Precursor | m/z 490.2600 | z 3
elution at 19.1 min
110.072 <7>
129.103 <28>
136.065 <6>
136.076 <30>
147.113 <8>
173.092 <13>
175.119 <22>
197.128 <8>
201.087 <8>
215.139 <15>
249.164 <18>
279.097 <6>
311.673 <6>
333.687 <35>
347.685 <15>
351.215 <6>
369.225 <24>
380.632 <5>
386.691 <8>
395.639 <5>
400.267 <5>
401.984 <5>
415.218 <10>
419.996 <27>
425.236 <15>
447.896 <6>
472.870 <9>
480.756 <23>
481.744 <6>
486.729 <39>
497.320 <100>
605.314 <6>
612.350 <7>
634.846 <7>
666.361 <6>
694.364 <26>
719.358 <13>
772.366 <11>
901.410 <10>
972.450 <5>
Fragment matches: 147.11 y1 +K; 400.27 y3 +PR; 497.32 y4 +P; 249.16 y4++; 612.35 y5 +D; 634.85 y10++; 201.09 b2 +AE; 694.36 b6; 347.69 b6++; 972.45 b8 +YD; 486.73 b8++; 129.10 y1-H2O; 173.09 a2; 279.10 int YD; 351.22 int PPR; 110.07 immonium H; 136.08 immonium Y
ID: AEVRTHYDPPRK (confidence 99%)
Modifications: none
Share of listed intensity explained: 54%
Precursor neutral mass: 1467.758 Da

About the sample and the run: organism=Mus musculus. The sample: strain: NRAS-mutated mouse melanoma cells; material: cultured melanoma cells; medium: HAM F-12 with 10% fetal bovine serum; extract: anti-ARAF immunoprecipitation, on-bead tryptic digest. enzyme=trypsin. The mass spectrometer used was Q Exactive HF-X, with HCD as the fragmentation method.